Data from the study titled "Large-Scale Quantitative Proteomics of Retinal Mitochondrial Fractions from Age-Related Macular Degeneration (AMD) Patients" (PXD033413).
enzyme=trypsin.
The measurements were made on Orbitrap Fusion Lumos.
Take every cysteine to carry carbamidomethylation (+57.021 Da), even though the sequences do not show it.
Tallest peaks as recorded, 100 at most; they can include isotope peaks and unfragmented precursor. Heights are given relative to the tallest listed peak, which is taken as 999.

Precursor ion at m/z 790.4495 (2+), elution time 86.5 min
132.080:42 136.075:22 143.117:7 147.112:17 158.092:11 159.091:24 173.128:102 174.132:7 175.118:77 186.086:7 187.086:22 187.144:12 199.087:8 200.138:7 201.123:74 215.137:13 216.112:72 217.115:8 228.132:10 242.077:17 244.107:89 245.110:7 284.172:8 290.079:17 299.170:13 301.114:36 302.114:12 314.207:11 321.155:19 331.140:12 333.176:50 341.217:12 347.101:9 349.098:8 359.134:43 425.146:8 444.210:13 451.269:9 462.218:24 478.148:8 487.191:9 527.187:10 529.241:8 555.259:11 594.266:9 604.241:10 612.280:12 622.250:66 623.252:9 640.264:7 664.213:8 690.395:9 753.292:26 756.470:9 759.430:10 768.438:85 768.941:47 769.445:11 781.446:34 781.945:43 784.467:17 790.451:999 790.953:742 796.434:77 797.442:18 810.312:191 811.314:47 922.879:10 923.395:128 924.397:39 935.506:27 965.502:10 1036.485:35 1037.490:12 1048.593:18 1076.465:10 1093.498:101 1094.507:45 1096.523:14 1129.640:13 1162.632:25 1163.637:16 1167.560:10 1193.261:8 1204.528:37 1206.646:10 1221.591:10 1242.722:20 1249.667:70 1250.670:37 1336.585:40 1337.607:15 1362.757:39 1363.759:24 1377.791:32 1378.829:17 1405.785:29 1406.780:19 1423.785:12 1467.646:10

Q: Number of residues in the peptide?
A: 13 residues long.

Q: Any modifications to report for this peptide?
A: Negative.

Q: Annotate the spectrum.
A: 136.075 -> imm(Y), 158.092 -> y1-NH3, 173.128 -> a2, 174.132 -> a2 isotope, 175.118 -> y1, 201.123 -> b2, 314.207 -> b3, 321.155 -> y2-NH3, 451.269 -> y3, 690.395 -> y11++, 756.470 -> a7, 781.446 -> p-H2O++, 781.945 -> p-NH3++, 784.467 -> b7, 790.451 -> p++, 790.953 -> p++ isotope, 796.434 -> y6, 797.442 -> y6 isotope, 935.506 -> y7-NH3, 1048.593 -> y8-NH3, 1129.640 -> b10, 1162.632 -> y9-NH3, 1163.637 -> y9-NH3 isotope, 1242.722 -> b11, 1249.667 -> y10-NH3, 1250.670 -> y10-NH3 isotope, 1362.757 -> y11-NH3, 1363.759 -> y11-NH3 isotope, 1377.791 -> a12, 1405.785 -> b12, 1406.780 -> b12 isotope

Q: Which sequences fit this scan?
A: TVISNLRPFTLYR [0.99]
Probably co-isolated: GWDQGLLGMCEGEK/2 at m/z 790.35, with 147.112 -> y1, 244.107 -> b2, 333.176 -> y3, 359.134 -> b3, 462.218 -> y4, 487.191 -> b4, 622.250 -> y5, 753.292 -> y6, 810.312 -> y7, 923.395 -> y8, 1036.485 -> y9, 1093.498 -> y10, 1336.585 -> y12